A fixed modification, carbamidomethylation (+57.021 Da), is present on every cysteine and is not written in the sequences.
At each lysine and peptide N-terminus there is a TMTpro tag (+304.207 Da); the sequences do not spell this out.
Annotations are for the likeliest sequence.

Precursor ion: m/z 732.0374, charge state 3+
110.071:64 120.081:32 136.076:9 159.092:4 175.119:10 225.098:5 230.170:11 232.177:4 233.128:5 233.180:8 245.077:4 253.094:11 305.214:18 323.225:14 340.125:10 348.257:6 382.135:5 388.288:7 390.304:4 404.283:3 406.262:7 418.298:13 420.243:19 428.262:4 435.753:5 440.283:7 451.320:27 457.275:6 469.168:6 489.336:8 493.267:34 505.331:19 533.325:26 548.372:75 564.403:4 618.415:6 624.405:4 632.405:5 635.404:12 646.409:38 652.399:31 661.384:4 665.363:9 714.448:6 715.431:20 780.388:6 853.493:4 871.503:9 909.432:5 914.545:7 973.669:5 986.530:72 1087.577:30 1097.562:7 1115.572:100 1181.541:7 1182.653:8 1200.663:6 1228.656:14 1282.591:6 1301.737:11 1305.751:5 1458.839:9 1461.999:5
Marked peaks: 175.119 [y1], 665.363 [y5], 780.388 [y6], 909.432 [y7], 1181.541 [y10], 1282.591 [y11], 406.262 [b1], 505.331 [b2], 652.399 [b3], 624.405 [a3], 120.081 [imm. F], 136.076 [imm. Y], 305.214 [cleaved tag]
Likeliest peptide: TVFPYTGTNEDELTFR, very high, 99%
Molecular formula: C93[13C]7H149N21[15N]2O32
Mass error: -0.5 ppm
Residues the ladder does not order: P4-Y5, G7-N9, E12-F15

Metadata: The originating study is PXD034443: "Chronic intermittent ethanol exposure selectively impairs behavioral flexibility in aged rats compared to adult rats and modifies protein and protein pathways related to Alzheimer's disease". Organism(s): Rattus norvegicus. The sample: material: hippocampus; time: aged (70 weeks old at start); tmt mix: ethanol gavage and water gavage rats; fraction: 23. Digested with trypsin. Instrument for these spectra: Q Exactive HF.